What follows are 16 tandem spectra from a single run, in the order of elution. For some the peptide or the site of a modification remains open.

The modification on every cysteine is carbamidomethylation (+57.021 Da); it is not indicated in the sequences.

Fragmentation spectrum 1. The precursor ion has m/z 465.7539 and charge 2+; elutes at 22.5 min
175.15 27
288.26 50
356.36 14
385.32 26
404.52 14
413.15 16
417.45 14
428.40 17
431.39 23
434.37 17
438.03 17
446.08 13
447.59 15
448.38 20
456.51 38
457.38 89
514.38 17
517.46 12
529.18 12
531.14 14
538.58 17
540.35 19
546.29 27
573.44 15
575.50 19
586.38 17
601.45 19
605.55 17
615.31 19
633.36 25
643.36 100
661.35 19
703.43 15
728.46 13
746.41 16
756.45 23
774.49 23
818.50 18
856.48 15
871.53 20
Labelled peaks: y1 175.15, y2 288.26, b3 385.32, precursor-H2O++ 456.51, b4 514.38, y4 546.29, a5 615.31, b5 643.36, y5 661.35, a6 728.46, b6 756.45, y6 774.49
Call: RIDEEIR, probability 99%
Theoretical neutral mass: 929.4930 Da

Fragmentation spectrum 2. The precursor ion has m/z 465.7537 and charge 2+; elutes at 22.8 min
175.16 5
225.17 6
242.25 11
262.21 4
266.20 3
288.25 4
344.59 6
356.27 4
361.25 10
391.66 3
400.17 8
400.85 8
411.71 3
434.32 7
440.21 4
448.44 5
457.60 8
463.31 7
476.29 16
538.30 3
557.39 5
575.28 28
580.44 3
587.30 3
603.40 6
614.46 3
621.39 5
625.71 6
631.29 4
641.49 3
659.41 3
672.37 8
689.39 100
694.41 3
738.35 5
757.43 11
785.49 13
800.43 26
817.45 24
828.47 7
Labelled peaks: y1 175.16, b2-NH3 225.17, b2 242.25, y2 262.21, y5++ 288.25, b3 356.27, y3 361.25, y4 476.29, y5-H2O 557.39, y5 575.28, y6-NH3 672.37, y6 689.39, b7-H2O 738.35, y7-NH3 800.43, y7 817.45
Call: IQNVDVSR, probability 99%
Theoretical neutral mass: 929.4930 Da

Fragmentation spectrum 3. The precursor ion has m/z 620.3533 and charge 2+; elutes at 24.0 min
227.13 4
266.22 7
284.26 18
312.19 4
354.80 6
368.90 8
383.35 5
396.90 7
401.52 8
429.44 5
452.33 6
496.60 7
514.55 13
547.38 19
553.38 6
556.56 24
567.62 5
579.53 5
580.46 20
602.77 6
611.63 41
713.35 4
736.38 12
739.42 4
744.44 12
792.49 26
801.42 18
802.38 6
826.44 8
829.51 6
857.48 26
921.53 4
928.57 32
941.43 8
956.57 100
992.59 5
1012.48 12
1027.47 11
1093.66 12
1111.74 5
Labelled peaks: y2-H2O 266.22, y2 284.26, y3 383.35, b8++ 429.44, b10++ 547.38, precursor-H2O++ 611.63, b7 744.44, a8 829.51, b8 857.48, a9 928.57, b9 956.57, b10 1093.66
Call: RGVCGTILVHK, probability 90%
Theoretical neutral mass: 1238.6918 Da

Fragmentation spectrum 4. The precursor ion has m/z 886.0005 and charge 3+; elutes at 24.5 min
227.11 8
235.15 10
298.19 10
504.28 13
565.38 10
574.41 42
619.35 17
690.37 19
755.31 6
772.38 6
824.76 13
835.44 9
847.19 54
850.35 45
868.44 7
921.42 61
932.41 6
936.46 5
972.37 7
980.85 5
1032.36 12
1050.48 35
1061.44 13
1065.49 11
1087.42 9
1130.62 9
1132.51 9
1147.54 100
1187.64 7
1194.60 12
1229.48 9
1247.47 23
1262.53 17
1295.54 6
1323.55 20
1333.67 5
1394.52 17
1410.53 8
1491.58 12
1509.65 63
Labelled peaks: a2 235.15, y4 504.28, y10++ 574.41, y5 619.35, y6 690.37, b12++ 755.31, b6 835.44, y21-H2O+++ 847.19, y7 850.35, b14++ 868.44, y8 921.42, b7 936.46, y9 1050.48, b8 1065.49, b19-H2O++ 1132.51, y10 1147.54, b9 1194.60, y11 1262.53, a10 1295.54, b10 1323.55, y12 1333.67, b11 1394.52, b12-H2O 1491.58, b12 1509.65
Call: VYCDCHTEEEADPEACADEAER, probability 99%
Theoretical neutral mass: 2654.9796 Da

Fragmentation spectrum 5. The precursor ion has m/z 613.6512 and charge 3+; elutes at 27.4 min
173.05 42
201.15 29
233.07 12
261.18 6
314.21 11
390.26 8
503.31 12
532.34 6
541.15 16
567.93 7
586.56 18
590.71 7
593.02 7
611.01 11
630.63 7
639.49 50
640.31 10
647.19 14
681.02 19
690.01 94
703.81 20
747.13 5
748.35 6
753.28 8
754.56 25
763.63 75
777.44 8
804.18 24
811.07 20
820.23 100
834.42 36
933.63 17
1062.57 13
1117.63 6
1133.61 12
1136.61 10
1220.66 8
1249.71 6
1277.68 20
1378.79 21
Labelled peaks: a2 173.05, b2 201.15, b3 314.21, y3 390.26, y4 503.31, y11++ 611.01, y12++ 639.49, y13-H2O++ 681.02, y13++ 690.01, y14-H2O++ 754.56, y14++ 763.63, y15-H2O++ 811.07, y15++ 820.23, y7 834.42, y8 933.63, y9 or b11 1062.57, y10 1133.61, y11 1220.66, y12 1277.68, y13 1378.79
Call: TVLFTGSAEVGHHIQDK, probability 99%
Theoretical neutral mass: 1837.9323 Da

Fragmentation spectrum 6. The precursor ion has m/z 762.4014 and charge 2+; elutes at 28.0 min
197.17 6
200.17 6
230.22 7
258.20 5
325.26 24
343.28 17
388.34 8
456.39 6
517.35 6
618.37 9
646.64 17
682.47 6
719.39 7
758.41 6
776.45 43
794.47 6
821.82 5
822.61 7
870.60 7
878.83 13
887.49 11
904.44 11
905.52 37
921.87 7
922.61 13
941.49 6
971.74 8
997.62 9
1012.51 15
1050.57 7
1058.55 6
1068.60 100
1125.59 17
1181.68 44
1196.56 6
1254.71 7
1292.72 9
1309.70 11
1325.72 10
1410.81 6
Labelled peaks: b2-H2O 197.17, y2-NH3 258.20, b3-H2O 325.26, b3 343.28, y3 388.34, b4 456.39, y4 517.35, y5 618.37, y11-H2O++ 646.64, y6 719.39, y7-H2O 758.41, y7 776.45, y8-H2O 887.49, y8 905.52, y9-H2O 1050.57, y9 1068.60, y10 1181.68, y11-NH3 1292.72, y11 1309.70, y12 1410.81
Call: ITQIYEGTTEIQK, probability 99%
Theoretical neutral mass: 1522.7879 Da

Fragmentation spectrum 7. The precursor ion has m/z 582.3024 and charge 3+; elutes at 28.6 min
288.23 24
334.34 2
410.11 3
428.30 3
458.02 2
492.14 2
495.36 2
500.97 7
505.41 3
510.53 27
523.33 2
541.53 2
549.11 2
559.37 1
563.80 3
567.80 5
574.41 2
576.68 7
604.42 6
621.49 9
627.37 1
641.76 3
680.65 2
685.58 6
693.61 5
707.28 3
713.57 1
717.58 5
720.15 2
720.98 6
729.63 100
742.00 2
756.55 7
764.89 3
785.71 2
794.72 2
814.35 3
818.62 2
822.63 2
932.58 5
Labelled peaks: y2 288.23, y14+++ 510.53, y13++ or b14++ 729.63, y14++ 764.89, y15++ 822.63
Call: TDAASLADRVREGDLR, probability 99%
Theoretical neutral mass: 1743.8864 Da

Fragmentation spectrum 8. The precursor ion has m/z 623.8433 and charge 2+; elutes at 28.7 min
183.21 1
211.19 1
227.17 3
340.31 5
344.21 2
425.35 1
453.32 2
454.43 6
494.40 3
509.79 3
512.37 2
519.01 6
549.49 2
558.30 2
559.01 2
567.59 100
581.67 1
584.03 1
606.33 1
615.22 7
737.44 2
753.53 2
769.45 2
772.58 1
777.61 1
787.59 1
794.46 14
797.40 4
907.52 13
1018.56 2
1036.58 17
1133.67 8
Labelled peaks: a2 183.21, b2 211.19, b3 340.31, b4 453.32, y8++ 454.43, y4 494.40, y9-H2O++ 509.79, y9++ 519.01, y10++ 567.59, y6 737.44, y7 794.46, y8 907.52, y9-H2O 1018.56, y9 1036.58, y10 1133.67
Call: IPELGDKFATR, probability 99%
Theoretical neutral mass: 1245.6717 Da

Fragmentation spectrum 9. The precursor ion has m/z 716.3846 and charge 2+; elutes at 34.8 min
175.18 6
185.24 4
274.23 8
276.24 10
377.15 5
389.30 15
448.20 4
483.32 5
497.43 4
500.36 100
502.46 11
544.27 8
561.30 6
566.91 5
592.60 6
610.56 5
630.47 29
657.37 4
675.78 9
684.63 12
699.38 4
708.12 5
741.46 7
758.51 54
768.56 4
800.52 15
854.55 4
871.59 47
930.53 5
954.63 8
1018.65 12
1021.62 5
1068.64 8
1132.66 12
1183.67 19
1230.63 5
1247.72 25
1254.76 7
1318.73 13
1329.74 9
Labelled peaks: y1 175.18, b2 185.24, y2 276.24, y3 389.30, y4 502.46, b5-NH3 544.27, b5 561.30, y9++ 566.91, y5 630.47, b6-NH3 657.37, y6-NH3 741.46, y6 758.51, y7-NH3 854.55, y7 871.59, b8 930.53, y8 1018.65, y9 1132.66, y10-NH3 1230.63, y10 1247.72, y11 1318.73
Call: IADNM(ox)LQQLLTR, probability 50%; or IADNM(ox)LQQILTR, probability 50%
Leucine and isoleucine cannot be told apart here.

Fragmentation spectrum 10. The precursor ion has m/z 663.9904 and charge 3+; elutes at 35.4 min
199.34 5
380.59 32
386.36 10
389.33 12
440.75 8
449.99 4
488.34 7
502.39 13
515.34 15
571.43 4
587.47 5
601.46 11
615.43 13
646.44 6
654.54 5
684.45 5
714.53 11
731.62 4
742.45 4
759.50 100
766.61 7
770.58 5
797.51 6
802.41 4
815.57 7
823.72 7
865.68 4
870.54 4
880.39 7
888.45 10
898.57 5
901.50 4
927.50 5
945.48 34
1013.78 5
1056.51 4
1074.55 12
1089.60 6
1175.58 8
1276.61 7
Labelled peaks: a2 199.34, y7++ 380.59, y4 386.36, b4 502.39, y5 515.34, a5 587.47, b5 615.43, b6 714.53, y7-NH3 742.45, y7 759.50, b7-H2O 797.51, y15++ 802.41, b7 815.57, y8-H2O 870.54, y8 888.45, b8-H2O 898.57, y9-H2O 927.50, y9 945.48, y10 1074.55, y11 1175.58, y12 1276.61
Call: IICDIVTTEGEPFEGGPR, probability 99%
Theoretical neutral mass: 1988.9513 Da

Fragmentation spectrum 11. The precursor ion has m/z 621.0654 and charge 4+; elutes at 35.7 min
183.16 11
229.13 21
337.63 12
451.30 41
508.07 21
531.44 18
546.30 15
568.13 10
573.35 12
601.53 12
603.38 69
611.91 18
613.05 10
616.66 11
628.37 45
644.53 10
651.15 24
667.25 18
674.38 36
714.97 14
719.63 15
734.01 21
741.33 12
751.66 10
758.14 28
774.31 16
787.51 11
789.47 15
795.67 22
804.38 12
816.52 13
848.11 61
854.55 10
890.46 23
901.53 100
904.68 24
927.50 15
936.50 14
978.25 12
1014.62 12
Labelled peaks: a2 183.16, y14+++ 531.44, y4 546.30, y11++ 601.53, y5 603.38, precursor-H2O++++ 616.66, y12++ 651.15, y6 or b6 674.38, y13++ 714.97, y19+++ 719.63, b13++ 734.01, y7 787.51, b15++ 848.11, b8 890.46, y16++ or b16++ 904.68, y17++ 978.25
Call: PLDSNFTDYKVADIDLAGWGRK, probability 99%
Theoretical neutral mass: 2480.2336 Da

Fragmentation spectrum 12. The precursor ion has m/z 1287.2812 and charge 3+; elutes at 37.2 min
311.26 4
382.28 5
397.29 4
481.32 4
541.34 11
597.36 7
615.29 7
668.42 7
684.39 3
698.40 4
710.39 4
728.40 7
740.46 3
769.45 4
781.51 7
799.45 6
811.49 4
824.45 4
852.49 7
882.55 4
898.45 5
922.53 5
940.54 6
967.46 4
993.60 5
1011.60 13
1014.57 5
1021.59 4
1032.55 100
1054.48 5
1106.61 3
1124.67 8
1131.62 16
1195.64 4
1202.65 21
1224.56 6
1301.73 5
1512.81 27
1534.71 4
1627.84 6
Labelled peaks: b7 740.46, b8 811.49, b9-H2O 922.53, b9 940.54, b10-H2O 993.60, b10 1011.60, y10-H2O 1014.57, y10 1032.55, b11-H2O 1106.61, b11 1124.67, y11 1131.62, b12 1195.64, y12 1202.65, y13 1301.73, y15 1512.81, y16 1627.84
Call: IETPVAEAEAIAVDDGPEPADAADPNVAVPSDDEAIASK, probability 90%
Theoretical neutral mass: 3858.8171 Da

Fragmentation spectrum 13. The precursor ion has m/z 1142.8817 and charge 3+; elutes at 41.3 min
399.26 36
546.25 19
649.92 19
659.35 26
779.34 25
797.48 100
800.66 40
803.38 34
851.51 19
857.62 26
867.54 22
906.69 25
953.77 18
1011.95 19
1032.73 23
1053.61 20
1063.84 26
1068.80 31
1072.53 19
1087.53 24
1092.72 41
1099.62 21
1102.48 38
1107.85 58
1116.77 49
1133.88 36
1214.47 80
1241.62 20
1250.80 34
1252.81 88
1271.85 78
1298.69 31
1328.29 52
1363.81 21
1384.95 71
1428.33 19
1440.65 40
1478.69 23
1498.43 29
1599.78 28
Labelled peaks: y8++ 399.26, b5 546.25, y13++ 649.92, b6 659.35, y8-H2O 779.34, y8 797.48, y16++ 800.66, b8-H2O 867.54, y23++ 1063.84, y24++ 1092.72, y34+++ 1099.62, y26++ 1214.47, y12 1241.62, y27++ 1271.85, y13 1298.69, y28++ 1328.29, y29++ 1384.95, y16 1599.78
Call: METALIILDGWGLGGGAGDGEDGETVDPSGRPAGR, probability 90%
Theoretical neutral mass: 3425.6158 Da

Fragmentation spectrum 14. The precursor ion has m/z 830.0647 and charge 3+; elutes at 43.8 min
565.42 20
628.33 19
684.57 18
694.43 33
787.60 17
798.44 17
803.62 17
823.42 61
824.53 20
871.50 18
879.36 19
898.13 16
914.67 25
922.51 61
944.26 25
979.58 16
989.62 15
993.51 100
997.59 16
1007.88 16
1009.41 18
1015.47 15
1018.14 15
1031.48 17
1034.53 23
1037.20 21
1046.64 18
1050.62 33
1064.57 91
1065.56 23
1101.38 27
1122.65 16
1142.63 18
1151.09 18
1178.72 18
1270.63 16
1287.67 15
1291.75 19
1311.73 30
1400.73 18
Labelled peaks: y4 565.42, b6 628.33, y5 694.43, y6 823.42, y6 isotope 824.53, b17++ 898.13, y7 922.51, b9 979.58, y8 993.51, y9-H2O 1046.64, b10 1050.62, y9 1064.57, y9 isotope 1065.56, y19++ 1101.38, y11 1291.75, b12 1311.73
Call: TEGINIGYMAFNIAAVEEFQDR, probability 99%
Theoretical neutral mass: 2487.1740 Da

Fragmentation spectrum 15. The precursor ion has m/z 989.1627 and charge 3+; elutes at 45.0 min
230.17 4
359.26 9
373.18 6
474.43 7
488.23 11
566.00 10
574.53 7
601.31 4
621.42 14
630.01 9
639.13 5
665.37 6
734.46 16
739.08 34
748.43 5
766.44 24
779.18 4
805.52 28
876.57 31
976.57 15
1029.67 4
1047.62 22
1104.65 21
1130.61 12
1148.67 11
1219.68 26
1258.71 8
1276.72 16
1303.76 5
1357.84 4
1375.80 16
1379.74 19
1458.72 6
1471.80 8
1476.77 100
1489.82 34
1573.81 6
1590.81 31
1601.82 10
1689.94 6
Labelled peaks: y3 359.26, y4 474.43, b11-H2O++ 566.00, y5 621.42, b12-H2O++ 630.01, b12++ 639.13, b6 665.37, y6 734.46, y13++ 739.08, b7-H2O 748.43, b7 766.44, y7 805.52, y8 876.57, b9 976.57, b10-H2O 1029.67, b10 1047.62, y10 1104.65, b11-H2O 1130.61, b11 1148.67, y11 1219.68, b12-H2O 1258.71, b12 1276.72, b13-H2O 1357.84, b13 1375.80, y12 1379.74, y13-H2O 1458.72, b14-H2O 1471.80, y13 1476.77, b14 1489.82, y14-NH3 1573.81, y14 1590.81, y15 1689.94
Call: GLDLEHTPLATQVNPCDDLAALFDALR, probability 99%
Theoretical neutral mass: 2964.4651 Da

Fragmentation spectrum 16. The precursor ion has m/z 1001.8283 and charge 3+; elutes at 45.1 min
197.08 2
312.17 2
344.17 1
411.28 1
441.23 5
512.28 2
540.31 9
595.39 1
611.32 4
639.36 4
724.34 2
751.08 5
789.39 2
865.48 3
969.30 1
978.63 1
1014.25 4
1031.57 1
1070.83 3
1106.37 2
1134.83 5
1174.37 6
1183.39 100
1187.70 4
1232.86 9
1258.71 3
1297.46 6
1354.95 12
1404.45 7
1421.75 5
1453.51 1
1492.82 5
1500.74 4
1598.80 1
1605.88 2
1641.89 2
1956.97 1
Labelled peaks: b2 197.08, b4 411.28, a5 512.28, b5 540.31, y5 595.39, a6 611.32, b6 639.36, y6 724.34, y18++ 1014.25, y19++ 1070.83, y21++ 1134.83, y22++ 1183.39, y23++ 1232.86, b13-NH3 1258.71, y24++ 1297.46, y25++ 1354.95, y26++ 1404.45, y13 1500.74
Call: VPVDEVPGAIANLIDSFAAERDEGESFR, probability 90%
Theoretical neutral mass: 3002.4621 Da

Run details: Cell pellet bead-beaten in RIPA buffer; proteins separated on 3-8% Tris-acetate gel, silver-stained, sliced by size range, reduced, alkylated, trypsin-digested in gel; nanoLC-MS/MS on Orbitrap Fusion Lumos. Sample conditions: run type: fraction series; organism: Candidatus Nanohaloarchaeum antarcticus with Halorubrum lacusprofundi (enrichment co-culture); material: cells (whole cell protein extract); extract: SDS-PAGE gel slice, in-gel trypsin digest; fraction: gel slice 52-95 kDa. Cleavage enzyme: trypsin. The measurements were made on Orbitrap Fusion Lumos. Fragment tolerance: 0.5 m/z.